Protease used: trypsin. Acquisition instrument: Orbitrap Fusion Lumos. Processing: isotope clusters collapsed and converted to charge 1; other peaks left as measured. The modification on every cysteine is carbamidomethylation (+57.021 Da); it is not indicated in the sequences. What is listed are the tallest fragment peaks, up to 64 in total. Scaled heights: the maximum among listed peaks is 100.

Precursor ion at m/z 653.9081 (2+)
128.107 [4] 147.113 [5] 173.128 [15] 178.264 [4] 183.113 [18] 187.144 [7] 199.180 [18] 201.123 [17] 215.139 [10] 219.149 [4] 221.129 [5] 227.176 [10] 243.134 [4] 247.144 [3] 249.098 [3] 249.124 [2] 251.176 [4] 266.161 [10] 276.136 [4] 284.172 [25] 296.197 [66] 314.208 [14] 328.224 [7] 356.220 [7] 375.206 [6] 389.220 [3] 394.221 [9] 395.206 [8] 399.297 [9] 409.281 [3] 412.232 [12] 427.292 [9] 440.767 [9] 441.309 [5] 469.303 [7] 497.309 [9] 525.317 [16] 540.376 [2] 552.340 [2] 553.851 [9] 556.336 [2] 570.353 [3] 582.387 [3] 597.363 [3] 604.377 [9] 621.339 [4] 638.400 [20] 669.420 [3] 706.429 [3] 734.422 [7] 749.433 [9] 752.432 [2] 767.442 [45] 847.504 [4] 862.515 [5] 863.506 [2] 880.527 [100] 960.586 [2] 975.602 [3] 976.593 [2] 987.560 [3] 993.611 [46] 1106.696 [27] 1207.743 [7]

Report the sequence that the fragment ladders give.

Precursor m/z 653.9081, charge 2+, neutral mass 1305.802 Da.

Start at 19.018 (water plus a proton) and follow the y series from the C-terminus:
y1 147.113: +128.095 = K
y2 284.172: +137.059 = H
y3 412.232: +128.060 = Q
y4 525.317: +113.085 = L/I
y5 638.400: +113.083 = L/I
y6 767.442: +129.042 = E
y7 880.527: +113.085 = L/I
y8 993.611: +113.084 = L/I
y9 1106.696: +113.085 = L/I
y10 1207.743: +101.047 = T
The whole peptide (MH+) lies 99.07 above the last y ion, matching V

Series: b; read from: N-terminus; start: a proton (1.007):
b2 201.123: +200.116 = possibly L/I + S, or T + V
b3 314.208: +113.085 = L/I
b4 427.292: +113.084 = L/I
b5 540.376: +113.084 = L/I
b6 669.420: +129.044 = E

Match: VTLILELLQHK, calculated mass 1305.802 Da. These steps cannot tell L from I.

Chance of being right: 99%
Assigned peaks: y7 = 880.527, b3-H2O = 296.197, y8 = 993.611, y6 = 767.442, y9 = 1106.696, y2 = 284.172, y5 = 638.400, internal-LI-CO = 199.180, b2-H2O = 183.113, b2 = 201.123, y4 = 525.317, a2 = 173.128, b3 = 314.208, y3 = 412.232, internal-TL = 215.139, internal-LI = 227.176, y2-H2O = 266.161, y8^2 = 497.309, y7^2 = 440.767, b4 = 427.292, y10^2 = 604.377, y6-H2O = 749.433, a4 = 399.297, y9^2 = 553.851, y3-H2O = 394.221, y3-NH3 = 395.206, internal-TL-CO = 187.144, internal-ILE = 356.220, internal-LILE = 469.303, internal-TLI = 328.224, y10 = 1207.743, internal-TLIL = 441.309, y7-H2O = 862.515, y1 = 147.113, internal-LE = 243.134, b4-H2O = 409.281, b6 = 669.420, y8-H2O = 975.602, y7-NH3 = 863.506, y8-NH3 = 976.593, b5 = 540.376